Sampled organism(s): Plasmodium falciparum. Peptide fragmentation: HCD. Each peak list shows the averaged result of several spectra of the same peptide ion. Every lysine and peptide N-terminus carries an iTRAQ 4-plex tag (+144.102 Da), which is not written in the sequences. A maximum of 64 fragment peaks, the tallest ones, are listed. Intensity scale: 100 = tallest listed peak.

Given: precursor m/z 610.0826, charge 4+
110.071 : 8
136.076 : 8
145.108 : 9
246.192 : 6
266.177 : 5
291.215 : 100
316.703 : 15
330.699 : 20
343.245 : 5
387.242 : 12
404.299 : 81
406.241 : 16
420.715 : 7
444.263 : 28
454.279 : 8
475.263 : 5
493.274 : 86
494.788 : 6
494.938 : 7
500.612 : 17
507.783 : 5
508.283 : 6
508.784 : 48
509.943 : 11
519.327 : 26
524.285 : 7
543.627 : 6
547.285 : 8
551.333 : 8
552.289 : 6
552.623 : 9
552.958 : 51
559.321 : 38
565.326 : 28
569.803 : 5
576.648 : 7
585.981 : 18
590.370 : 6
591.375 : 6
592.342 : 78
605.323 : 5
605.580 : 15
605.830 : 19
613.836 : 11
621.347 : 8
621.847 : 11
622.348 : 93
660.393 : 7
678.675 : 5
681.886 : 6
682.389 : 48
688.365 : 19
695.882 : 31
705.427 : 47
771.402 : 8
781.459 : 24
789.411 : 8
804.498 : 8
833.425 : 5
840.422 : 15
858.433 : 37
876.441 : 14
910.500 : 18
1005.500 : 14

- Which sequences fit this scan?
  KNELNELNFHEVYDLK (99%)

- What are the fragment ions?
  110.071 -> imm H, 136.076 -> imm Y, 145.108 -> intact tag, 266.177 -> b2++, 291.215 -> y1+, 330.699 -> b3++, 387.242 -> b4++, 404.299 -> y2+, 444.263 -> b5++, 508.784 -> b6++, 509.943 -> b10+++, 519.327 -> y3+, 524.285 -> y7++, 552.958 -> b11+++, 565.326 -> b7++, 585.981 -> b12+++, 605.580 -> parent-H2O++++, 605.830 -> parent-NH3++++, 613.836 -> b8-NH3++, 622.348 -> b8++, 660.393 -> b3+, 678.675 -> b14+++, 682.389 -> y4+, 695.882 -> b9++, 781.459 -> y5+, 910.500 -> y6+

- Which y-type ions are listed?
  y1, y2, y3, y4, y5, y6 and y7.

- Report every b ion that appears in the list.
  b2, b3, b4, b5, b6, b7, b8, b9, b10, b11, b12 and b14.

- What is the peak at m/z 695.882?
  mz=695.882; ion=b9++; description=the first 9 residues (KNELNELNF), charge 2+